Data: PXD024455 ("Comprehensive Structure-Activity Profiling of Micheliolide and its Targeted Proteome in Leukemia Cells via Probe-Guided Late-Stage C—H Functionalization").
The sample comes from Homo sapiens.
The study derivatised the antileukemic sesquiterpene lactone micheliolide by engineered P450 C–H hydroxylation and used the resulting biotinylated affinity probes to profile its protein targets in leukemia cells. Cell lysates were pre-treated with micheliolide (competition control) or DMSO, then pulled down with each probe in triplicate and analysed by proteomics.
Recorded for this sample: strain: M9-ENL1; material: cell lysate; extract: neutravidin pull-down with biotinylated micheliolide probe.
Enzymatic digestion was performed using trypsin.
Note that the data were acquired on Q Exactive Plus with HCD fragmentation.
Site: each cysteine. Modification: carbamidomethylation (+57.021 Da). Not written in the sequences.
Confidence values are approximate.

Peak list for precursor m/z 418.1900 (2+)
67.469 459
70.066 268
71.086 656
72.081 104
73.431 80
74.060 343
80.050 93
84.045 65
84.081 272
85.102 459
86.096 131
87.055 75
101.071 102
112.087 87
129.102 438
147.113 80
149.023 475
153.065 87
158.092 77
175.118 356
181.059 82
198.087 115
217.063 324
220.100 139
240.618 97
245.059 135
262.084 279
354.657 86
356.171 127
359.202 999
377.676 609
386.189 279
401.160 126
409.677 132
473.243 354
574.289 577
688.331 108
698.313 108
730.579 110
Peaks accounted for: 70.07 = imm(P) | 74.06 = imm(T) | 87.06 = imm(N) | 112.09 = imm(R-NH3) | 158.09 = y1-NH3 | 175.12 = y1 | 198.09 = b2-CH4SO | 245.06 = b2-NH3 | 262.08 = b2 | 359.20 = y3 | 386.19 = precursor-CH4SO++ | 409.68 = precursor-NH3++ | 473.24 = y4 | 574.29 = y5 | 688.33 = y6
Matches:
1) M(+15.99)NTNPSR (near certain, 99%)
Modifications: oxidation on M1
Formula: C31H54N12O13S
Calculated monoisotopic mass: 834.3654 Da
Mass error: +0.1 ppm
Bond coverage: 5 of 6
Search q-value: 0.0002
Neutral mass: 834.365 Da